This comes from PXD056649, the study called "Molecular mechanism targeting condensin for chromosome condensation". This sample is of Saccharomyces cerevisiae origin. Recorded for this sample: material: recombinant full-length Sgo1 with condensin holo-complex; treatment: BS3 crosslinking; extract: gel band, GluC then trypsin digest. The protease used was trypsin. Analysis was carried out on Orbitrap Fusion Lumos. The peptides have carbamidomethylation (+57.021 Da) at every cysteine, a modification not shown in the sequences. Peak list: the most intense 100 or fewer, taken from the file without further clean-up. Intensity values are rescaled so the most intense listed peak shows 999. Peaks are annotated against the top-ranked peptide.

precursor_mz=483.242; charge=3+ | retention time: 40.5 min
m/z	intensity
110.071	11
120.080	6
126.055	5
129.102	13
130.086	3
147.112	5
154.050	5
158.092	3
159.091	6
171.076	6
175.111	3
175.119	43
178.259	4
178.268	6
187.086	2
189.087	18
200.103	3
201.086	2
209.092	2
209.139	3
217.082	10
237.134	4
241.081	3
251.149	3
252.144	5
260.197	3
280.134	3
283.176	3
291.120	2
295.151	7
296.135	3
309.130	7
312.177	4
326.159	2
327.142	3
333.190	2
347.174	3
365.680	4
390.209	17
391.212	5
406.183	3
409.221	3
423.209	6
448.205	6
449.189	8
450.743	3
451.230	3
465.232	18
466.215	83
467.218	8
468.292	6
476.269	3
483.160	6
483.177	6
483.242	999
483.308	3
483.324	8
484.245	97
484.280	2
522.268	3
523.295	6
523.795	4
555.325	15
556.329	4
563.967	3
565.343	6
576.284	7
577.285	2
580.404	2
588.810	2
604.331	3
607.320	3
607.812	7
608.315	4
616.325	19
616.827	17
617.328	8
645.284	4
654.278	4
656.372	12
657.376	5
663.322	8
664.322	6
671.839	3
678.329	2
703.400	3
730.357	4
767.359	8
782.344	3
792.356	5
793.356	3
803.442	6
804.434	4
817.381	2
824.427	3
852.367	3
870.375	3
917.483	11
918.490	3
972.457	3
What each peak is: 147.112 = y1 +K | 260.197 = y2 +L | 468.292 = y4 +AH | 555.325 = y5 +S | 656.372 = y6 +T | 803.442 = y7 +F | 917.483 = y8 +N | 523.295 = y9²⁺ +K | 616.325 = y11²⁺ +GE | 217.082 = b2 +SQ(deam) | 645.284 = b6 | 792.356 = b7 +F | 129.102 = y1-H2O | 130.086 = y1-NH3 | 607.320 = y11-H2O²⁺ | 607.812 = y11-NH3²⁺ | 671.839 = y12-H2O²⁺ | 189.087 = a2 | 483.242 = precursor³⁺ | 296.135 = int. SAH | 409.221 = int. SAHL | 110.071 = imm. H | 120.080 = imm. F | 523.795 = y9²⁺ 13C | 556.329 = y5 13C | 608.315 = y11-NH3²⁺ 13C | 616.827 = y11²⁺ 13C | 617.328 = y11²⁺ 13C2 | 657.376 = y6 13C | 793.356 = b7 13C | 918.490 = y8 13C
Top hit: SQ(deam)GEKNFTSAHLK (0.98)
Chemical formula: C62H98N18O22; Monoisotopic mass: 1446.7103 Da; Backbone bonds with an ion: 9 of 12; From protein: Structural maintenance of chromosomes protein 4 (SMC4, Q12267); Measured neutral mass: 1446.704 Da; Residues whose order the peaks leave open: S1-Q2, G3-E4, A10-H11